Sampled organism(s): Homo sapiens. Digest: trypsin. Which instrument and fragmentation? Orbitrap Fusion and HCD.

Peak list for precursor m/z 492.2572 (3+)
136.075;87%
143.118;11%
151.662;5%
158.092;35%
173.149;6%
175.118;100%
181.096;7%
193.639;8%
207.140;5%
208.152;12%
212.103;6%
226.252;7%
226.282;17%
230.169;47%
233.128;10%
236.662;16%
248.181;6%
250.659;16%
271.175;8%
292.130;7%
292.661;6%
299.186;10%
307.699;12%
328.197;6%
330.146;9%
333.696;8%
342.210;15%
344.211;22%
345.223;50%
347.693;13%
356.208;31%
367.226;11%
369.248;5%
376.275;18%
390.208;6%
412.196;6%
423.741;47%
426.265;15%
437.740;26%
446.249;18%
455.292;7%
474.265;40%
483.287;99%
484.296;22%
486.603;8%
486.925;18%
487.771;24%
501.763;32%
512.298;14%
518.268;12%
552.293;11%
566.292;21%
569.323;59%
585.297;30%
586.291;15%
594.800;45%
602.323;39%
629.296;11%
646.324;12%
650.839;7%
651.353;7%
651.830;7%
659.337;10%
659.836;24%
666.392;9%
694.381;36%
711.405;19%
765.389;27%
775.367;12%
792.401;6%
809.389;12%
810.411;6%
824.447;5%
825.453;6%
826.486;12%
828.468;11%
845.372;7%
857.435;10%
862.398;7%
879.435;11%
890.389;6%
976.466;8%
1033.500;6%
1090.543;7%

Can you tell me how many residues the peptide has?
The peptide has 12 residues.

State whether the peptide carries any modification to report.
Yes, record a TMT 6/10/11-plex tag on the N-terminus.

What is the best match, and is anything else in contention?
* [TMT6plex]-GGPAGPYQQSQR, confident

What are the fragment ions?
Y immonium 136.075, y1-NH3 158.092, y1 175.118, whole tag 230.169, b2 344.211, y3 390.208, b4 512.298, y4 518.268, b5 569.323, y5-NH3 629.296, y5 646.324, y6 809.389

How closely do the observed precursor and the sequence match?
The error is -2.0 ppm relative to the theoretical m/z of 492.2582.

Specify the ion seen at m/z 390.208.
The ion at m/z 390.208 is y3, corresponding to the last 3 residues (SQR), charge 1+.

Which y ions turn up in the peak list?
y1, y3, y4, y5 and y6.